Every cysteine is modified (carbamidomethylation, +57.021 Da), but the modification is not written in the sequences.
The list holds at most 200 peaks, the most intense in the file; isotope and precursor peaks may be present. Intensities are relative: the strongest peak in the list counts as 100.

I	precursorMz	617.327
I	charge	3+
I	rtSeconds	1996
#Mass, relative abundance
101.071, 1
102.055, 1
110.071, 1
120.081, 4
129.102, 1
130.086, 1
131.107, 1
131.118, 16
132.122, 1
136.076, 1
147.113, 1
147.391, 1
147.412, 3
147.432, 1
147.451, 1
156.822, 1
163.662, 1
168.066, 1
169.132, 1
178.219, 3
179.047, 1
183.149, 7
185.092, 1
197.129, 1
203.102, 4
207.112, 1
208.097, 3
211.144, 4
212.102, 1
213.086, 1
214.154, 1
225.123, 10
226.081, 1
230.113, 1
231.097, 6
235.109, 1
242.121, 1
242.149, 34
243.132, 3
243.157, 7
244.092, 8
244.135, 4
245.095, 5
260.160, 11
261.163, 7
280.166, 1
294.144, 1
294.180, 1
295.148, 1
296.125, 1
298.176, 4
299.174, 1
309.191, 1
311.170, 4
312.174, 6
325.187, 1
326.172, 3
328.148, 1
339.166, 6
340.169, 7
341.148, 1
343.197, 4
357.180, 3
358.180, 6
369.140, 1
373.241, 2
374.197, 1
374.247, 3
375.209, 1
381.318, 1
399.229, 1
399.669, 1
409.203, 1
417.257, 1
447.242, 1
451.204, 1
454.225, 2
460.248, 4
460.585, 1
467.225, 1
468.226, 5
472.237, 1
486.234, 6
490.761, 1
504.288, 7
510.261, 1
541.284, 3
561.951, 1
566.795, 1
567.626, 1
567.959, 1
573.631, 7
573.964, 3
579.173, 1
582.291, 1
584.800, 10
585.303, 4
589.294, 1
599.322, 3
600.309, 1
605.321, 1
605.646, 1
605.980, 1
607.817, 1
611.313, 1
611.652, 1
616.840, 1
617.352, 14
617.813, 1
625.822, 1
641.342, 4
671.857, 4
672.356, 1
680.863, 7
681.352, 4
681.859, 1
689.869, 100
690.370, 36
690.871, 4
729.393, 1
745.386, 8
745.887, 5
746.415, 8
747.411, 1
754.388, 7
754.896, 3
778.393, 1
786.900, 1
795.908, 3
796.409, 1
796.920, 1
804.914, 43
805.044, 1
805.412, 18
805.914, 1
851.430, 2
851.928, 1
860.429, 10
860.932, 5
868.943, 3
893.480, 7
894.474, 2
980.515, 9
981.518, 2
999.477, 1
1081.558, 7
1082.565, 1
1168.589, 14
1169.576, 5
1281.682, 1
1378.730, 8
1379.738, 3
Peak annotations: 147.113 y1+ +K; 417.257 y3+ +RN; 504.288 y4+ +S; 309.191 y5++ +I; 746.415 y6+ +E; 893.480 y7+ +F; 447.242 y7++; 980.515 y8+ +S; 490.761 y8++; 1081.558 y9+ +T; 541.284 y9++; 1168.589 y10+ +S; 584.800 y10++; 1281.682 y11+ +L; 641.342 y11++; 1378.730 y12+ +P; 689.869 y12++; 754.388 y13++ +E; 804.914 y14++ +T; 868.943 y15++ +Q; 242.149 b2+ +LQ; 343.197 b3+ +T; 472.237 b4+ +E; 129.102 y1-H2O+; 130.086 y1-NH3+; 729.393 y6-NH3+; 680.863 y12-H2O++; 681.352 y12-NH3++; 745.386 y13-H2O++; 795.908 y14-H2O++; 860.429 y15-NH3++; 225.123 b2-NH3+; 325.187 b3-H2O+; 326.172 b3-NH3+; 454.225 b4-H2O+; 786.900 b14-NH3++; 214.154 a2+; 183.149 internal PL-CO; 203.102 internal TE-CO; 207.112 internal SF-CO; 211.144 internal PL; 212.102 internal QT-H2O; 213.086 internal TE-H2O; 230.113 internal QT; 231.097 internal TE; 235.109 internal SF; 243.132 internal EI; 244.135 internal SR; 280.166 internal PLS-H2O; 298.176 internal PLS; 328.148 internal TEP; 340.169 internal SRN-H2O; 358.180 internal SRN; 399.229 internal PLST; 101.071 Q immonium; 102.055 E immonium; 120.081 F immonium; 243.157 b2+ isotope; 299.174 internal PLS isotope; 585.303 y10++ isotope; 681.859 y12-NH3++ isotope; 690.370 y12++ isotope; 690.871 y12++ 2nd isotope; 745.887 y13-H2O++ isotope; 747.411 y6+ isotope; 754.896 y13++ isotope; 796.409 y14-H2O++ isotope; 796.920 y14-H2O++ 2nd isotope; 805.412 y14++ isotope; 805.914 y14++ 2nd isotope; 860.932 y15-NH3++ isotope; 894.474 y7+ isotope; 981.518 y8+ isotope; 1082.565 y9+ isotope; 1169.576 y10+ isotope; 1379.738 y12+ isotope
Interpretation: LQTEPLSTSFEISRNK
Estimated confidence: 99%
Formula: C80H132N22O28
Calculated monoisotopic mass: 1848.9581 Da
Matched intensity: 73%
Bond coverage: 14 of 15
Precursor neutral mass: 1848.959 Da

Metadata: Sample conditions: run type: standard; material: synthetic tryptic peptide pool. Mass spectrometer Orbitrap Fusion ETD, fragmentation HCD. No biological sample was used; the peptides were synthesised.